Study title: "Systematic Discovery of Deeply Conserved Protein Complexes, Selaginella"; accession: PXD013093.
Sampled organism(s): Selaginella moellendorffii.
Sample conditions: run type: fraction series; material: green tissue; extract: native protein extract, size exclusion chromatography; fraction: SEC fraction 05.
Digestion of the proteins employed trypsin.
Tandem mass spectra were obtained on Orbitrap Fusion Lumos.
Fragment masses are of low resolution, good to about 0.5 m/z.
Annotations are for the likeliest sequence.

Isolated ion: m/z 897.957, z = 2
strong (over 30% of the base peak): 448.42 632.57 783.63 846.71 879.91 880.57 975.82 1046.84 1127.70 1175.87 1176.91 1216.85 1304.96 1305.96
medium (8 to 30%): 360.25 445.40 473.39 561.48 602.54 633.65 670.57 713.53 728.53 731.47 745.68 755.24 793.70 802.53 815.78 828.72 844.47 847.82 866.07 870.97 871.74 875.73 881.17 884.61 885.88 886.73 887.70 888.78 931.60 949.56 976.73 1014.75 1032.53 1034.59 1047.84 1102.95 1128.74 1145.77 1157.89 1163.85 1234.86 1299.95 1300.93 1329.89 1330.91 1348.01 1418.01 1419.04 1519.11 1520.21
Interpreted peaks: [(448.42, "y4"), (561.48, "y5 +L"), (632.57, "y6 +A"), (745.68, "y7 +L"), (846.71, "y8 +T"), (975.82, "y9 +E"), (1046.84, "y10 +A"), (1175.87, "y11 +E"), (1304.96, "y12 +E"), (1418.01, "y13 +L"), (1519.11, "y14 +T"), (949.56, "b8"), (1163.85, "b10 +TL"), (1234.86, "b11 +A"), (828.72, "y8-H2O"), (1157.89, "y11-H2O"), (360.25, "b3-H2O"), (473.39, "b4-H2O"), (602.54, "b5-H2O"), (731.47, "b6-H2O"), (802.53, "b7-H2O"), (931.60, "b8-H2O"), (1032.53, "b9-H2O"), (1145.77, "b10-H2O"), (1329.89, "b12-H2O"), (633.65, "y6 M+1"), (847.82, "y8 M+1"), (976.73, "y9 M+1"), (1047.84, "y10 M+1"), (1176.91, "y11 M+1"), (1305.96, "y12 M+1"), (1330.91, "b12-H2O M+1"), (1419.04, "y13 M+1"), (1520.21, "y14 M+1")]
Assignment: EM[Oxidation]TLEEAETLALSTLK
Confidence: 0.99
Competing matches: none
Chemical formula: C76H131N17O30S; Explained intensity: 64%; Bond coverage: 11 of 15; Precursor neutral mass: 1793.899 Da; Order not fixed by the main ion series: E1-M2, S13-K16